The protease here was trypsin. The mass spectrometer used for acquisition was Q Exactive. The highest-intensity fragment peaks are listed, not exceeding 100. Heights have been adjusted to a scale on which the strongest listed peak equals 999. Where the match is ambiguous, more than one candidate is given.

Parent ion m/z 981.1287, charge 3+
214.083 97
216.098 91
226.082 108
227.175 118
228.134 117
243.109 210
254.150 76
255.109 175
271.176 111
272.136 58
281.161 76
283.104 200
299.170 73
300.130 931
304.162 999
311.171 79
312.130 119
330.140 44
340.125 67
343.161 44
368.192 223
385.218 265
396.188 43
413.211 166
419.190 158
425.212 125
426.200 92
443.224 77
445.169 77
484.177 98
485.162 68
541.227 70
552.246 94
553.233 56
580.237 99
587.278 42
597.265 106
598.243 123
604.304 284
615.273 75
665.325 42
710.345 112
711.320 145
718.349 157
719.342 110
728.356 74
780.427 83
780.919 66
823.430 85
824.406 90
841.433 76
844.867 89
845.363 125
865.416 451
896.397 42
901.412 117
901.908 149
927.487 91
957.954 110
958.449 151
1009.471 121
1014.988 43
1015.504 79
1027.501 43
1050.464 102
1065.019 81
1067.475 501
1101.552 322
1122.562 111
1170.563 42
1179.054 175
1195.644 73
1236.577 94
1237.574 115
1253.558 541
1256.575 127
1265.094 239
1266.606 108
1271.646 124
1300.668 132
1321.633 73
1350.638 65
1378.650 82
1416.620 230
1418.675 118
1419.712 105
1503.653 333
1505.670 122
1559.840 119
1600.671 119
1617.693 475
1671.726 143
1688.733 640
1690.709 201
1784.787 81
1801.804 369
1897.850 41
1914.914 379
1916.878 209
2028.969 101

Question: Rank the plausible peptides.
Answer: NAGGIGDGGNTILLANSYWSDFNGKDER
Estimated confidence: almost certain

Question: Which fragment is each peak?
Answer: 304.162 is y2, 419.190 is y3, 604.304 is y5, 718.349 is y6, 865.416 is y7, 1067.475 is y9, 1253.558 is y10, 1416.620 is y11, 1503.653 is y12, 1617.693 is y13, 1688.733 is y14, 844.867 is y14^2+, 1801.804 is y15, 901.412 is y15^2+, 1914.914 is y16, 957.954 is y16^2+, 1065.019 is y18^2+, 1179.054 is y21^2+, 1236.577 is y22^2+, 1265.094 is y23^2+, 1321.633 is y24^2+, 1378.650 is y26^2+, 243.109 is b3, 300.130 is b4, 413.211 is b5, 587.278 is y5-NH3, 1600.671 is y13-NH3, 1784.787 is y15-NH3, 1256.575 is y23-NH3^2+, 226.082 is b3-NH3, 283.104 is b4-NH3, 396.188 is b5-NH3, 1009.471 is b12-H2O, 1122.562 is b13-H2O, 272.136 is a4, 385.218 is a5, 216.098 is int. NT, 227.175 is int. IL, 228.134 is int. GGI, 299.170 is int. LAN, 330.140 is int. GGNT, 343.161 is int. GIGD, 845.363 is y14^2+ iso1, 901.908 is y15^2+ iso1, 958.449 is y16^2+ iso1

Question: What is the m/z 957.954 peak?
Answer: The annotation at m/z 957.954 is y16^2+, which stands for the last 16 residues (LLANSYWSDFNGKDER), charge 2+.

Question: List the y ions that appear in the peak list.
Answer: y2, y3, y5, y6, y7, y9, y10, y11, y12, y13, y14, y15, y16, y18, y21, y22, y23, y24 and y26.